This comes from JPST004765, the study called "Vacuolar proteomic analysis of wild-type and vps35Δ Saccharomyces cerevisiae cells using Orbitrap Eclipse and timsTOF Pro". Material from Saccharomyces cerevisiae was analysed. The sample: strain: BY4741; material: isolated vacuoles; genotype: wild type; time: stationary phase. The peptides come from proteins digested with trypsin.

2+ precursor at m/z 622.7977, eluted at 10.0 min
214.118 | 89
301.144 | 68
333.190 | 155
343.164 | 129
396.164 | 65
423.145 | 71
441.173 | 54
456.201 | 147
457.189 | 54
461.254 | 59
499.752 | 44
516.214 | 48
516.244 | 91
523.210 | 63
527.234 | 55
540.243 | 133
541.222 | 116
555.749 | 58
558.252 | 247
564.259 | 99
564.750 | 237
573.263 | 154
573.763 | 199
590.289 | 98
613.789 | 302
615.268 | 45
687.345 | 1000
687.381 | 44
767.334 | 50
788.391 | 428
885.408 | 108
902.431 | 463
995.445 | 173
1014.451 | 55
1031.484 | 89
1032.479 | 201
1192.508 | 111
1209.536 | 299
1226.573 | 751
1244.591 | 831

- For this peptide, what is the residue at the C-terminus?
  Lysine, symbol K.

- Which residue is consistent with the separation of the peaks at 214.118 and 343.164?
  With a residue mass of 129.043, glutamate (E) matches the gap of 129.046.

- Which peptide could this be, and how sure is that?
  VNENTPEQWK
Conf.: 0.99
Close rivals: none in contention

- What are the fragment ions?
    214.118 b2
  333.190 y2
  343.164 b3
  461.254 y3
  516.244 y8++
  540.243 b5-H2O
  541.222 b5-NH3
  558.252 b5
  564.259 y9-H2O++
  564.750 y9-NH3++
  573.263 y9++
  573.763 y9++ 13C
  590.289 y4
  613.789 parent-H2O++
  687.345 y5
  767.334 b7-NH3
  788.391 y6
  885.408 y7-NH3
  902.431 y7
  1014.451 y8-NH3
  1031.484 y8
  1244.591 parent

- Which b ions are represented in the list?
  b2, b3 and b5.

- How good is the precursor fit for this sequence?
  The computed m/z is 622.7989; the error is therefore -2.0 ppm.

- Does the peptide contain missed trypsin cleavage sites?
  None present.